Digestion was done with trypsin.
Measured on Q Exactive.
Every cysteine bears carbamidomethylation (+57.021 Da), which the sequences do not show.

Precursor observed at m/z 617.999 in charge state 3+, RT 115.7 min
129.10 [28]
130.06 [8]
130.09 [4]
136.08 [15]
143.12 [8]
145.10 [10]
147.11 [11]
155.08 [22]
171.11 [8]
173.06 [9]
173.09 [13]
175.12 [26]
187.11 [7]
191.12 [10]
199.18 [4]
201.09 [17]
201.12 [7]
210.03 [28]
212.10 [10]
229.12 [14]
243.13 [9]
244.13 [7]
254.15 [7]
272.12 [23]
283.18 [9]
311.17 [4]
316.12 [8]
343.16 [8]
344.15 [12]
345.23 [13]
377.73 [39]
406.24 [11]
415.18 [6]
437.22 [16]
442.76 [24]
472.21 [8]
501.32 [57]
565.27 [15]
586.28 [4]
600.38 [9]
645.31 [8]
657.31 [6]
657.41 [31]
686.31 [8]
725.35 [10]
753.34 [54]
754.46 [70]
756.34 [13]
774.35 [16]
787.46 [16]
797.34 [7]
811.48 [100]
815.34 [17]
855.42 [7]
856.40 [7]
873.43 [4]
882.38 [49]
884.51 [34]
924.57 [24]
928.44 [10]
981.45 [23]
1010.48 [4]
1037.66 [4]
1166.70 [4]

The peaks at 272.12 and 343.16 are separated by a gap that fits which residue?
The separation is 71.04, consistent with alanine (A) at residue mass 71.04.

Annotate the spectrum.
{"internal VA-CO": 143.12, "internal GP": 155.08, "internal VA": 171.11, "b2": 173.06, "y1": 175.12, "internal AE": 201.09, "internal VE-CO": 201.12, "internal GPG": 212.10, "internal VE": 229.12, "internal EI": 243.13, "a3": 244.13, "internal PGV": 254.15, "b3": 272.12, "internal GPGV": 311.17, "internal AED": 316.12, "b4": 343.16, "internal EDV": 344.15, "y3": 345.23, "y8 2+": 377.73, "y9 2+": 406.24, "internal DVAE": 415.18, "b5": 472.21, "y5": 501.32, "y6": 600.38, "y7": 657.41, "b7": 686.31, "y8": 754.46, "b8-H2O": 797.34, "y9": 811.48, "b8": 815.34, "y10": 924.57, "b9": 928.44, "y11": 1037.66, "y12": 1166.70}

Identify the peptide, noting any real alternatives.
{"GDVAEDVEILGPGVGVGLR": 0.99}
Further peaks fit a co-eluting peptide: TAETELEVVEGMQFDR (3+, m/z 618.62): b2 173.09, y3 437.22, y4 565.27, b6 645.31, y6 753.34, b7 774.35, y7 882.38, y8 981.45